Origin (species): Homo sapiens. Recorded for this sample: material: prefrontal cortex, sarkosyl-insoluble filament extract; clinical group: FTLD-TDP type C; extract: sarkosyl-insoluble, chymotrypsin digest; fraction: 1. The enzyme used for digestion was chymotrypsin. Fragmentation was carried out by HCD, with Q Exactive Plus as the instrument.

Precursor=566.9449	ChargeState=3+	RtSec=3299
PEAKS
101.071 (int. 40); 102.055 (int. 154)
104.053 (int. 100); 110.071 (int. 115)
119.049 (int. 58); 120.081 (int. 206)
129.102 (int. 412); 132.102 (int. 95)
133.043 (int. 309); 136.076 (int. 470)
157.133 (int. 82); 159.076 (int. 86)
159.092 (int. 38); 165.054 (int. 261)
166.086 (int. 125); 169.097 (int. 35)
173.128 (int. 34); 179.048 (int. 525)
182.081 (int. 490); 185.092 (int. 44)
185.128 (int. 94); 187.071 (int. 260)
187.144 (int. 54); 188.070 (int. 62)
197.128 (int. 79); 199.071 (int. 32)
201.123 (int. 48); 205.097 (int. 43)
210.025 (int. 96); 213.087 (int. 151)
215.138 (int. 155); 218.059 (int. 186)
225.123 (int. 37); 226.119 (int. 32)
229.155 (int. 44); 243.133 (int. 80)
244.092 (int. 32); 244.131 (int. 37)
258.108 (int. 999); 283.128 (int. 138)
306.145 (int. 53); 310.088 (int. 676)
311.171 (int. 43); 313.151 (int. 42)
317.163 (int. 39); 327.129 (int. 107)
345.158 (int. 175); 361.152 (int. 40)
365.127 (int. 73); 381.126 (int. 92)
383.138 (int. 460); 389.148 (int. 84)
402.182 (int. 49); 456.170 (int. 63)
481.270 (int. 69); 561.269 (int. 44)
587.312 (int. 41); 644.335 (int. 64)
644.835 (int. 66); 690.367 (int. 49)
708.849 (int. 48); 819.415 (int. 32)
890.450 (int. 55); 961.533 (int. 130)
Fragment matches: 182.081: y1; 283.128: y2; 961.533: b8; 481.270: b8(2+); 587.312: b10(2+); 644.335: b11(2+); 708.849: b12(2+); 561.269: precursor-NH3(3+); 102.055: imm. E; 136.076: imm. Y; 644.835: b11(2+) 13C
What it could be:
1) YKKALELDPDNETY, 90%
Modified residues: none; Molecular formula: C76H115N17O27; Share of listed intensity explained: 19%; Cleavages seen: 5 of 13; Precursor neutral mass: 1697.813 Da